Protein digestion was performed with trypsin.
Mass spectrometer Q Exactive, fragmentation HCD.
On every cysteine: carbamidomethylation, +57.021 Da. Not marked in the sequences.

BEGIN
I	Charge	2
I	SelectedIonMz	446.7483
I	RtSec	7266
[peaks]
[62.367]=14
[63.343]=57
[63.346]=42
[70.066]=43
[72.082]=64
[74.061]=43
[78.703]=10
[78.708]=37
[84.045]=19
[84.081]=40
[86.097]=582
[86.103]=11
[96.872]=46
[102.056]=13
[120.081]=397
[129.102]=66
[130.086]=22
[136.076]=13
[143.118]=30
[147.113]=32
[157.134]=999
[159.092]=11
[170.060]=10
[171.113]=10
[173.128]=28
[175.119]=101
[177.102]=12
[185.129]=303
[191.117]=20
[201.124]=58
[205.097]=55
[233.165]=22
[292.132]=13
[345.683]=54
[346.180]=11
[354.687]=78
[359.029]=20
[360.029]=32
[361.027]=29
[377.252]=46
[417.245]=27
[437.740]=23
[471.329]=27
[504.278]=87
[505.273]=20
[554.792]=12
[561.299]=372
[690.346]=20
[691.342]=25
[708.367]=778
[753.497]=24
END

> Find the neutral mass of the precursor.
891.482 Da, calculated as (m/z − 1.00728) × 2.

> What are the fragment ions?
84.045: imm E-H2O, 86.097: imm L/I, 102.056: imm E, 120.081: imm F, 157.134: a2, 173.128: internal SL-CO, 175.119: y1, 177.102: internal FG-CO, 185.129: b2, 201.124: internal SL, 205.097: internal FG, 345.683: y6-H2O++, 354.687: y6++, 417.245: y3, 437.740: precursor-H2O++, 504.278: y4, 561.299: y5, 691.342: y6-NH3, 708.367: y6

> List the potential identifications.
- AIFGSLER (confident, 98%)

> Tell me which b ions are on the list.
b2.